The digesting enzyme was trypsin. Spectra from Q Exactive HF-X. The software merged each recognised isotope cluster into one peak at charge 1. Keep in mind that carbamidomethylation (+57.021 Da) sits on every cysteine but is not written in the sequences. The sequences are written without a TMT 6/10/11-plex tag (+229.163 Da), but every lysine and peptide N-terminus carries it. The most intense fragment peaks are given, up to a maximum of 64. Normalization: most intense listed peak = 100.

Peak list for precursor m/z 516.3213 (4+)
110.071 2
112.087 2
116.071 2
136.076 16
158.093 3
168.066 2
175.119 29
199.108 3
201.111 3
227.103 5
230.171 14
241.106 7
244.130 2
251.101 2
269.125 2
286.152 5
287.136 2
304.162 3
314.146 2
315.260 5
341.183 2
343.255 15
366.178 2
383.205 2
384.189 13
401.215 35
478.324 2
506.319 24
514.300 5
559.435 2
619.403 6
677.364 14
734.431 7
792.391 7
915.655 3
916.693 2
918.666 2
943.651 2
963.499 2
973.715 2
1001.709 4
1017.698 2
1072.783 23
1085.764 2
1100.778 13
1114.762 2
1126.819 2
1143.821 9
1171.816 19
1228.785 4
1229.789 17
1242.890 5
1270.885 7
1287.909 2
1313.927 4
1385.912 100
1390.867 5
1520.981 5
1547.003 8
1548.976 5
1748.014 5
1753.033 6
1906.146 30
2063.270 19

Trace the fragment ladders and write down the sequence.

The precursor is at m/z 516.3213, its charge is 4+, and its neutral mass is 2061.256 Da.

Reading the y ions from the C-terminus, with water plus a proton (19.018) as the start:
y1 175.119: +156.101 = R
y2 304.162: +129.043 = E
y3 401.215: +97.053 = P
y4 514.300: +113.085 = L/I
y5 677.364: +163.064 = Y
y6 792.391: +115.027 = D
Final y -> MH+: 1269.87 = a gap, not read here

With a proton (1.007) as the starting point, the b ladder from the N-terminus reads:
b? 1001.709: +1000.702 = a gap, not read here
b? 1100.778: +99.069 = V
b? 1171.816: +71.038 = A
b? 1270.885: +99.069 = V
b? 1385.912: +115.027 = D
b? 1548.976: +163.064 = Y

Partial sequence: [1000.702 Da]VAVDYLPER. I and L are not distinguished.

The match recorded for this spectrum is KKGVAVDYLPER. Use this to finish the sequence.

- [+229.1629]-K[+229.1629]K[+229.1629]G: calculated 1000.700, observed 1000.702
Its calculated mass is 2061.255 Da, and the precursor gives 2061.256.

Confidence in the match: secure
Peak annotations:
ion	m/z
b7	1385.912
y3	401.215
y1	175.119
a4	1072.783
b5	1171.816
imm Y	136.076
whole tag	230.171
y5	677.364
b4	1100.778
y3-NH3	384.189
a5	1143.821
b6	1270.885
y6	792.391
int PE	227.103
b8	1548.976
y4	514.300
a8	1520.981
y2-H2O	286.152
a6	1242.890
b3	1001.709
y2	304.162
int PE-CO	199.108
y1-NH3	158.093
y3++	201.111
y2-NH3	287.136
imm R-NH3	112.087
a2	916.693
y3-H2O	383.205
a1	559.435
a3	973.715